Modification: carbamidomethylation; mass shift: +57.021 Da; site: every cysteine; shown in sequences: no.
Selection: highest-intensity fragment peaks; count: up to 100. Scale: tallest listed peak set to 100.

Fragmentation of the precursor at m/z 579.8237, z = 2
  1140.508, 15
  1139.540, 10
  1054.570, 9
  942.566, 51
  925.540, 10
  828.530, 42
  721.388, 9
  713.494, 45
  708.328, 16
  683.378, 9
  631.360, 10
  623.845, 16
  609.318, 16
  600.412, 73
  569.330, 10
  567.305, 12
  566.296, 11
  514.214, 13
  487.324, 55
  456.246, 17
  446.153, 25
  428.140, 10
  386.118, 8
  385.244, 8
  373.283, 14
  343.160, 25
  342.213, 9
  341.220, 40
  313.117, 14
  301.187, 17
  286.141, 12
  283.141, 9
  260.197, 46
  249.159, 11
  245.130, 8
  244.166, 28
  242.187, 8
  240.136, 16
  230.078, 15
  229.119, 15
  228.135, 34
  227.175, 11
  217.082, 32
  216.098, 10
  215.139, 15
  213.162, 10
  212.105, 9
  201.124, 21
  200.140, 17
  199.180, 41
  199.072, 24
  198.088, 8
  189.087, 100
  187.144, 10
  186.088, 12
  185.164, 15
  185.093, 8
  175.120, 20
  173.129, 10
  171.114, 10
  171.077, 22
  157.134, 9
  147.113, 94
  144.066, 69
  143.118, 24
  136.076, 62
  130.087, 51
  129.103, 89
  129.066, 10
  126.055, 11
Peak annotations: y1 147.113; y2 260.197; y3 373.283; y4 487.324; y5 600.412; y6 713.494; y7 828.530; y8 942.566; b2 217.082; b4 446.153; y1-18 129.103; y1-17 130.087; y2-18 242.187; y8-17 925.540; b2-18 199.072; b3-18 313.117; b4-18 428.140; a2 189.087; int. TN-18 198.088; int. LI-28 199.180; int. IN-28 200.140; int. DL-28 201.124; int. TN 216.098; int. LI 227.175; int. IN 228.135; int. DL 229.119; int. ND 230.078; int. LIN 341.220; int. NDL 343.160; int. NDLI 456.246
Proposed sequence: DTNDLINIIK
Probability correct: 99%
Other contenders: none close
Monoisotopic mass: 1157.6292 Da | Error: +3.1 ppm | Intensity explained: 63% | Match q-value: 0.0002 | Observed mass: 1157.633 Da

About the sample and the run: Sample conditions: organism: Plasmodium falciparum; strain: NF54; extract: streptavidin pull-down of biotinylated proteins; method: nanoLC-MS/MS Orbitrap Exploris 480 DDA positive mode. The protein sample was treated with trypsin for digestion. Ion dissociation was performed by HCD.